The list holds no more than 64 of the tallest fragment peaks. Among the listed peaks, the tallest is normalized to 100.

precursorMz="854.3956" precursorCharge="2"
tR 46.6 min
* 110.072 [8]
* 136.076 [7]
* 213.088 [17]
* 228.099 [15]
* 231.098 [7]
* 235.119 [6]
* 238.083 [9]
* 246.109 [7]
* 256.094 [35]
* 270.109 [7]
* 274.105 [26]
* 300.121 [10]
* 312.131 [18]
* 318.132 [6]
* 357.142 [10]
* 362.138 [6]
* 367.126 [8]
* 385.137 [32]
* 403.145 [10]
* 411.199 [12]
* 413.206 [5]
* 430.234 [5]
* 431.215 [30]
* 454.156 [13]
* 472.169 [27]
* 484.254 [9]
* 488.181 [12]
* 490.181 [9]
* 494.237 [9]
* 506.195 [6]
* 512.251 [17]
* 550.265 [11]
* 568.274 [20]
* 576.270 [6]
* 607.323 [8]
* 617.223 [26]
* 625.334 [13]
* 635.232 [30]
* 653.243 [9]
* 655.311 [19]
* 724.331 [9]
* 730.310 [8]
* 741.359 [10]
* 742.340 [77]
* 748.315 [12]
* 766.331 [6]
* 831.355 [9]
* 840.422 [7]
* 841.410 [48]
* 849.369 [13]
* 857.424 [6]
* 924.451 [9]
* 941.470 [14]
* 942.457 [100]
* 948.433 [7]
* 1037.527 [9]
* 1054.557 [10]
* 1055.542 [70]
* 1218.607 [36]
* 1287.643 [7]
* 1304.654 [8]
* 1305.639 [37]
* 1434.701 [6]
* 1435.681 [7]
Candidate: DGTESYLTVSSHPN[+0.9840]SL (99%)
Modified residues: deamidation on N14; Molecular formula: C72H110N18O30; Precursor mass error: +7.7 ppm; Bond coverage: 10 of 15; From protein: Serine/threonine-protein kinase PLK1 (PLK1, P53350); Neutral mass: 1706.777 Da; Stretches of unproven order: D1-T3, P13-L16
Ion assignments: 110.072 is imm. H; 136.076 is imm. Y; 213.088 is internal-PN[+0.9840]; 231.098 is internal-TE; 235.119 is internal-HP; 246.109 is a3; 256.094 is b3-H2O; 274.105 is b3; 300.121 is internal-PN[+0.9840]S; 312.131 is internal-SSH; 318.132 is internal-TES; 385.137 is b4-H2O; 403.145 is b4; 411.199 is internal-VSSH; 413.206 is y4-H2O; 431.215 is y4; 472.169 is b5-H2O; 490.181 is b5; 550.265 is y5-H2O; 568.274 is y5; 635.232 is b6-H2O; 653.243 is b6; 655.311 is y6; 724.331 is y7-H2O; 742.340 is y7; 748.315 is b7-H2O; 766.331 is b7; 841.410 is y8; 849.369 is b8-H2O; 924.451 is y9-H2O; 942.457 is y9; 948.433 is b9-H2O; 1037.527 is y10-H2O; 1055.542 is y10; 1218.607 is y11; 1305.639 is y12

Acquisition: Sampled organism(s): Homo sapiens. The method of fragmentation was HCD.